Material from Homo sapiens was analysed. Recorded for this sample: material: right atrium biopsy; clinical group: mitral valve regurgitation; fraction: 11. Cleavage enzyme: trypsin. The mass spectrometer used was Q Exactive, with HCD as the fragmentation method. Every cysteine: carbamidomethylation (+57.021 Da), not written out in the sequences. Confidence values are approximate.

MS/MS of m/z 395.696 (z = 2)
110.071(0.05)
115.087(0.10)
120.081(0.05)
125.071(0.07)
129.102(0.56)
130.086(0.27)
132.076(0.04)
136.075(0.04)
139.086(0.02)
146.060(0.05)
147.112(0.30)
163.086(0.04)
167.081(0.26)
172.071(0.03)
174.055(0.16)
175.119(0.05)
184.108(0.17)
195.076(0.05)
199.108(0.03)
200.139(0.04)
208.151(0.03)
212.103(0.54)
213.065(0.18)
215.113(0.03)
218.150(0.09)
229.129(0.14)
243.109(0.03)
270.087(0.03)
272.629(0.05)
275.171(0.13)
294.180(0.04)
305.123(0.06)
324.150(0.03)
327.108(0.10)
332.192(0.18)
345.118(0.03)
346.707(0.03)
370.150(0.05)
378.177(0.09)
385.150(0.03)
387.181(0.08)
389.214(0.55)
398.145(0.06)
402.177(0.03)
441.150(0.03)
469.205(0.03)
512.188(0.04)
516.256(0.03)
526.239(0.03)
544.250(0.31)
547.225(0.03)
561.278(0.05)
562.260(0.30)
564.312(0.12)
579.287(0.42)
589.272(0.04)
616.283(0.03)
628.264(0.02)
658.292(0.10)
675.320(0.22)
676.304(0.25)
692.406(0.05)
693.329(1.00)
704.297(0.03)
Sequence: PNW[+3.9949]GGGAK
Estimated probability: 90%
Modifications: oxidation to kynurenine on W3
Elemental formula: C34H51N11O11
Calculated monoisotopic mass: 789.3770 Da
Share of listed intensity explained: 63%
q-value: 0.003
Taxon: Homo sapiens
Stretches of unproven order: none
Matched peaks:
ion	m/z
y1	147.11
y2	218.15
y3	275.17
y4	332.19
y5	389.21
y6	579.29
y7	693.33
b2	212.10
b3	402.18
y1-H2O	129.10
y1-NH3	130.09
y2-H2O	200.14
y6-NH3	562.26
y7-NH3	676.30
b2-NH3	195.08
b3-NH3	385.15
a2	184.11
precursor-NH3²⁺	387.18
int. GGG	172.07
int. GGGA	243.11
int. NW[+3.9949]	305.12